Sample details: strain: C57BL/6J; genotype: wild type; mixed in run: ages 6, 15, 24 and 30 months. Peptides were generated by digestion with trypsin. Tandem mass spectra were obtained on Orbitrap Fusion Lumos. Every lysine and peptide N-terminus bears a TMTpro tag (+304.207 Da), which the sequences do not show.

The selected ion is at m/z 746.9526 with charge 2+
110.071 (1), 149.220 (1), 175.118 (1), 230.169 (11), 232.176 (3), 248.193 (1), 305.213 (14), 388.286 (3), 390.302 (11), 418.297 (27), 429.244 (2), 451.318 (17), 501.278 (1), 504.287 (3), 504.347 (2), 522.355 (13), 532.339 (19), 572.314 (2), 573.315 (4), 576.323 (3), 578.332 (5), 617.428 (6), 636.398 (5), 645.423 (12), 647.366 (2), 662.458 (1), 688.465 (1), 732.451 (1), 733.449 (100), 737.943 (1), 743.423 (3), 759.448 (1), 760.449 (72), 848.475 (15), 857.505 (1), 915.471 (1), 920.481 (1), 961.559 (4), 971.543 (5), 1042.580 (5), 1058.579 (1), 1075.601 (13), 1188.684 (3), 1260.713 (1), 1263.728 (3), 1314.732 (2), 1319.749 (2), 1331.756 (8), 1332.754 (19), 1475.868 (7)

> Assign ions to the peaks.
tag ion at 305.213, a(1) at 390.302, b(1) at 418.297, y(1) at 451.318, a(2) at 504.347, y(2) at 522.355, b(2) at 532.339, a(3) at 617.428, y(3) at 636.398, b(3) at 645.423, a(4) at 732.451, y(4) at 733.449, p-18(2+) at 737.943, b(4)-17 at 743.423, b(4) at 760.449, y(5) at 848.475, b(5) at 857.505, y(6) at 961.559, b(6) at 971.543, b(7) at 1042.580, y(7)-17 at 1058.579, y(7) at 1075.601

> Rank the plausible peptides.
INIDPNAK
How sure: very strong

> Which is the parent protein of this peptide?
Protein NDRG2 (Ndrg2, Q9QYG0), residues 169 to 176; the same sequence is also encoded elsewhere (other genes: 1).

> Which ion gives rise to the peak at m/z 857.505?
The peak at m/z 857.505 comes from b(5), that is, the first 5 residues (INIDP), charge 1+.

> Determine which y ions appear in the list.
y1, y2, y3, y4, y5, y6 and y7.

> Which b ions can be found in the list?
b1, b2, b3, b4, b5, b6 and b7.